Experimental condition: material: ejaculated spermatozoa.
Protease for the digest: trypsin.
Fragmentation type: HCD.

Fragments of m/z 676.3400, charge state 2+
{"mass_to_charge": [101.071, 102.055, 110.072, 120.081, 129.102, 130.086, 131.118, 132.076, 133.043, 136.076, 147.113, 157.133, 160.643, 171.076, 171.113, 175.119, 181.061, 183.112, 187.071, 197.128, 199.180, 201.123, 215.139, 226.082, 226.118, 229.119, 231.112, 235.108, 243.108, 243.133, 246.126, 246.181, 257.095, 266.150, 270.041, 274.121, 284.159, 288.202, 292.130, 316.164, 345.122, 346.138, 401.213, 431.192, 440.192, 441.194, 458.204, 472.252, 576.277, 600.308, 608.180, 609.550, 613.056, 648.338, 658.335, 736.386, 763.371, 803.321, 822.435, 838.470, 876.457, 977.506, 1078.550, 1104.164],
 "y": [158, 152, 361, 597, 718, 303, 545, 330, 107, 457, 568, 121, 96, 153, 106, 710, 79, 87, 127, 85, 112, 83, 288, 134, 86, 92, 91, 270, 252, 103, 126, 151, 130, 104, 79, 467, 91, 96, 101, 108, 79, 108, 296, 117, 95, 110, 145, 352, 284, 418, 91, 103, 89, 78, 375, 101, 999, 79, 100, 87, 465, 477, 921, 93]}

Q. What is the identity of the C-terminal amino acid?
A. Arginine (R).

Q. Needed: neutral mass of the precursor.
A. The neutral mass is 1350.665 Da, from (m/z − 1.00728) × 2.

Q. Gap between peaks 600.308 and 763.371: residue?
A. That is a gap of 163.063, so it matches tyrosine (Y) (residue mass 163.063).

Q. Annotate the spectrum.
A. y6 (763.371); y9 (1078.550); y1 (175.119); y8 (977.506); b2 (274.121); y7 (876.457); Imm-Y (136.076); y5 (600.308); y4 (472.252); y3 (401.213); Imm-Q (101.071); Imm-E (102.055); b4-H2O (458.204); a2 (246.126); Imm-C(cam) (133.043)

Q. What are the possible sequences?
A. LC[Carbamidomethyl]TTLYQAPER
Match probability: 99%

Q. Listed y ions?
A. y1, y3, y4, y5, y6, y7, y8 and y9.